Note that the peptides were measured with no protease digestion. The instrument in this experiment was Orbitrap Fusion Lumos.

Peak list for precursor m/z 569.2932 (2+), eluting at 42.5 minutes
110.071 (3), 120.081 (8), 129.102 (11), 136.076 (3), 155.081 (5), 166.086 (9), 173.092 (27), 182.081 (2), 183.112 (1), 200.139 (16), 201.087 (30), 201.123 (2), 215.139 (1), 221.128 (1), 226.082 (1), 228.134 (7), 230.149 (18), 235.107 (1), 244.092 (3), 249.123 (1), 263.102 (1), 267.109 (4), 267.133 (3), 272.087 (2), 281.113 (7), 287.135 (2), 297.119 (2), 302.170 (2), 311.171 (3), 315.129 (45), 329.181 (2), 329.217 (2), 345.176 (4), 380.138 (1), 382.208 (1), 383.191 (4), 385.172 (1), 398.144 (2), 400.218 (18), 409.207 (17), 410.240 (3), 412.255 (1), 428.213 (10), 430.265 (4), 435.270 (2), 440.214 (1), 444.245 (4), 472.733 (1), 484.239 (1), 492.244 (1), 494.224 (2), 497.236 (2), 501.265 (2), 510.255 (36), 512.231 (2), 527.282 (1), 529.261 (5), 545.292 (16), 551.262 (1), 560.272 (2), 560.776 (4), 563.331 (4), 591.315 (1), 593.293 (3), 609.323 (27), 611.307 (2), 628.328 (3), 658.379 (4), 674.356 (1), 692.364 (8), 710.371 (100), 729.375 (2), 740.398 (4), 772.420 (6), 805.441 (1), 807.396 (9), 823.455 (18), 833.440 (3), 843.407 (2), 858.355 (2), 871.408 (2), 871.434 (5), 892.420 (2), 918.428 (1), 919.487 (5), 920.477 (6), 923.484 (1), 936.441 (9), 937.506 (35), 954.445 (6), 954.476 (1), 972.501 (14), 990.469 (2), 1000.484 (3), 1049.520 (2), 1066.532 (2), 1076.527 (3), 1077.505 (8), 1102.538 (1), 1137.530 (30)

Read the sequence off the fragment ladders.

Precursor neutral mass is 1136.572 Da (m/z 569.2932, charge state 2+).

y ladder from the C-terminus, baseline water + proton = 19.018:
y1 166.086: +147.068 = F
y2 281.113: +115.027 = D
y3 409.207: +128.094 = K
y4 510.255: +101.048 = T
y5 609.323: +99.068 = V
y6 710.371: +101.048 = T
y7 823.455: +113.084 = L/I
y9 1066.532: +243.077 = a gap (could be D + Q, or E + N, in either order)
Last y ion to MH+: 71.05 = A

b series, N-terminal end first, starting from the mass of a proton (1.007):
b2 201.087: +200.080 = a gap (could be A + E, or C + P, in either order)
b3 315.129: +114.042 = N
b4 428.213: +113.084 = L/I
b5 529.261: +101.048 = T
b6 628.328: +99.067 = V
b7 729.375: +101.047 = T
b9 972.501: +243.126 = a gap (could be D + K, or R + S, in either order)
How far from the last b ion to MH+ minus water? 147.07 = F

Given the precursor mass, the b ion at 201.087 and the y ion at 1066.532 break bonds that are 129.03 apart: E

Peptide: AENITVTKDF | calculated mass: 1136.571 Da. These steps cannot tell L from I.

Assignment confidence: confident
Marked peaks: 710.371 is y6; 315.129 is b3; 510.255 is y4; 201.087 is b2; 609.323 is y5; 173.092 is a2; 400.218 is a4; 823.455 is y7; 230.149 is int(TK); 409.207 is y3; 200.139 is int(NI-28); 972.501 is b9; 428.213 is b4; 166.086 is y1; 692.364 is y6-18; 120.081 is F immonium; 281.113 is y2; 228.134 is int(NI); 920.477 is y8-17; 529.261 is b5; 919.487 is y8-18; 345.176 is int(TKD); 560.776 is parent-17^2+; 444.245 is int(VTKD); 430.265 is int(TVTK); 244.092 is int(EN); 311.171 is int(NIT-18); 628.328 is b6; 302.170 is int(TVT); 329.181 is int(NIT); 512.231 is b5-17; 729.375 is b7; 287.135 is a3; 329.217 is int(VTK); 1066.532 is y9; 611.307 is b6-17; 1049.520 is y9-17; 501.265 is a5; 201.123 is int(TV); 297.119 is b3-18; 591.315 is y5-18; 805.441 is y7-18; 492.244 is y4-18; 183.112 is int(TV-18); 263.102 is y2-18; 215.139 is int(IT); 226.082 is int(EN-18)
Another precursor seems to contribute: HEMPKTFTF/2 at m/z 569.27, with 267.109 is b2; 267.133 is y2; 740.398 is y6; 871.408 is b7; 871.434 is y7; 1000.484 is y8